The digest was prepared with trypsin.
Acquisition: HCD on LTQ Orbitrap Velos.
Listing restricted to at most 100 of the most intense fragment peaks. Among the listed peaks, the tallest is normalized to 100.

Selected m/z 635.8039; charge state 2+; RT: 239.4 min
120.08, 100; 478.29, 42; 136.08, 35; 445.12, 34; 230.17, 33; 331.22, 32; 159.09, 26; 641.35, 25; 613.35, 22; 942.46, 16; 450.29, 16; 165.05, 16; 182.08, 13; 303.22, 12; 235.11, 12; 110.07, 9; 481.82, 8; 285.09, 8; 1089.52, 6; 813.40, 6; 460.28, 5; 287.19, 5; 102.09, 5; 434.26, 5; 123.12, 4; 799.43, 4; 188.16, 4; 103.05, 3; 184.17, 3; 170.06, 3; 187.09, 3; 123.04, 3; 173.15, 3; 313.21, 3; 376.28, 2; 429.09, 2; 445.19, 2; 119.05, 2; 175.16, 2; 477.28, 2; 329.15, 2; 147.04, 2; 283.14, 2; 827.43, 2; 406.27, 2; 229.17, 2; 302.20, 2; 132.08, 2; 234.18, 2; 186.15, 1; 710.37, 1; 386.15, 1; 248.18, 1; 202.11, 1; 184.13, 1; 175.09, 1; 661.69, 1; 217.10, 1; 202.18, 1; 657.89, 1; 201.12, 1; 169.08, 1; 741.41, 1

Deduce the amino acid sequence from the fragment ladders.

Precursor neutral mass is 1269.593 Da (m/z 635.8039, charge state 2+).

Series: b; read from: N-terminus; start: a proton (1.007):
b1 331.22: +330.21 = T with the terminal +229.16
b2 478.29: +147.07 = F
b3 641.35: +163.06 = Y
b4 827.43: +186.08 = W
b5 942.46: +115.03 = D
b6 1089.52: +147.06 = F
Between the last b ion and the whole peptide (MH+ - H2O): 163.07 = Y

The sequence assigned to this spectrum is [TMT6plex]-TFYWDFY, and its computed mass is 1269.591 Da.

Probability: 98%
Interpreted peaks: 120.08 is imm F, 136.08 is imm Y, 159.09 is imm W, 182.08 is y1, 230.17 is tag ion, 303.22 is a1, 329.15 is y2, 331.22 is b1, 450.29 is a2, 460.28 is b2-H2O, 478.29 is b2, 613.35 is a3, 641.35 is b3, 799.43 is a4, 827.43 is b4, 942.46 is b5, 1089.52 is b6